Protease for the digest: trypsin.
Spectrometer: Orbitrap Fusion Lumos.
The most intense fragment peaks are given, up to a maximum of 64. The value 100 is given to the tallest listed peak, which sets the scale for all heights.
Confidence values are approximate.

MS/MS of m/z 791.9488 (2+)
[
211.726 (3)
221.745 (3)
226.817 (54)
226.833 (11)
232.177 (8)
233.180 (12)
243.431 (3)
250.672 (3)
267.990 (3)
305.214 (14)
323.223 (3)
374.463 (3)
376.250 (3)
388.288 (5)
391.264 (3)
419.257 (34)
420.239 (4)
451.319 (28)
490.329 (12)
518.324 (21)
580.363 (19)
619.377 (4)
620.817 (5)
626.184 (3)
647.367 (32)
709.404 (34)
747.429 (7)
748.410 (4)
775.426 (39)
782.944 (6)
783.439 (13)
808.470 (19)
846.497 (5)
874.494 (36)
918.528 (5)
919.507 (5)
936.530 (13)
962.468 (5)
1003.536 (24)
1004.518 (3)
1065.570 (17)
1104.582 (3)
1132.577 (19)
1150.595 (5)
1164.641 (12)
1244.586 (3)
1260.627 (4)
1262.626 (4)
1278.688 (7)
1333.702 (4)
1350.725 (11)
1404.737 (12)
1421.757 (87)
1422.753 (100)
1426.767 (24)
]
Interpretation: [+304.2071]-NVEQVEEK[+304.2071]
ID confidence: almost certain, 99%
Runners-up: none in contention
Modifications: a TMTpro tag on the N-terminus and a TMTpro tag on K8
Molecular formula: C56[13C]14H117N13[15N]4O23
Theoretical neutral mass: 1581.8859 Da
Precursor mass error: -1.8 ppm
Explained intensity: 51%
Bonds covered: 7 of 7
Measured neutral mass: 1581.883 Da
Annotation:
| m/z | ion |
|---|---|
| 451.319 | y1 |
| 580.363 | y2 |
| 709.404 | y3 |
| 808.470 | y4 |
| 936.530 | y5 |
| 1065.570 | y6 |
| 1164.641 | y7 |
| 419.257 | b1 |
| 518.324 | b2 |
| 647.367 | b3 |
| 775.426 | b4 |
| 874.494 | b5 |
| 1003.536 | b6 |
| 1132.577 | b7 |
| 918.528 | y5-H2O |
| 919.507 | y5-NH3 |
| 391.264 | a1 |
| 490.329 | a2 |
| 619.377 | a3 |
| 747.429 | a4 |
| 846.497 | a5 |
| 1104.582 | a7 |
| 782.944 | precursor-H2O 2+ |
| 783.439 | precursor-NH3 2+ |
| 305.214 | whole tag |